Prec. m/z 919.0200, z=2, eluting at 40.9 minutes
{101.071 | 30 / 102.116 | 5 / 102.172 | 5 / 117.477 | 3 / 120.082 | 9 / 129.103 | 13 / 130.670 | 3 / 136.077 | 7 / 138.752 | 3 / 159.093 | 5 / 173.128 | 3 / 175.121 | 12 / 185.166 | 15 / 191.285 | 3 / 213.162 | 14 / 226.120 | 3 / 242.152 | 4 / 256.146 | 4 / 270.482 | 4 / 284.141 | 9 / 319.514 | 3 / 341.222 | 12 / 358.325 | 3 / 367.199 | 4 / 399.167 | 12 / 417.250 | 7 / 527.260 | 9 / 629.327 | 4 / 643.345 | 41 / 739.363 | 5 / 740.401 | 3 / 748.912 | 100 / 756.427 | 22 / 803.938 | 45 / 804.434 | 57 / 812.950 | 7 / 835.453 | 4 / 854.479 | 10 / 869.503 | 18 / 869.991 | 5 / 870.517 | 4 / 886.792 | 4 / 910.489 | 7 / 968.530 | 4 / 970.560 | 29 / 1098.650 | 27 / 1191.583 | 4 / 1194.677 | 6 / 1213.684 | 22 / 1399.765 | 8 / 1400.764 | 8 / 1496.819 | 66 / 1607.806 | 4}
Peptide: VIQPWDKTILPEIER
Match confidence: high, 99%
Other contenders: n/a
Modified residues: none; Chemical formula: C85H137N21O24; Monoisotopic mass: 1836.0145 Da; Intensity explained: 85%; Backbone bonds with an ion: 11 of 14; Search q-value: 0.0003; Measured neutral mass: 1836.025 Da; Stretches of unproven order: V1-I2, P11-E12, I13-E14
Peak labels: 101.071 immonium Q; 159.093 immonium W; 175.121 y1; 185.166 a2; 213.162 b2; 226.120 int QP; 242.152 int IQ; 256.146 int PW-CO; 284.141 int PW; 341.222 b3; 399.167 int PWD; 417.250 y3; 527.260 int PWDK; 643.345 y5; 739.363 b6; 740.401 y12-NH3²⁺; 748.912 y12²⁺; 756.427 y6; 803.938 y13-H2O²⁺; 804.434 y13-NH3²⁺; 812.950 y13²⁺; 869.503 y7; 910.489 precursor-NH3²⁺; 968.530 b8; 970.560 y8; 1098.650 y9; 1194.677 b10; 1213.684 y10; 1399.765 y11; 1400.764 y11 M+1; 1496.819 y12

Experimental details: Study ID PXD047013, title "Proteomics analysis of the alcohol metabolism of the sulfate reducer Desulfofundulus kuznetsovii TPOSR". The sample under study is from Desulfofundulus sp. TPOSR. Conditions of this sample: strain: TPOSR (DSM 110707); genome: GCF_011393055.1; material: cells; treatment: lactate (20 mM) as electron donor; time: mid-exponential phase. Digest: trypsin. Recorded with HCD fragmentation (instrument: Orbitrap Exploris 480).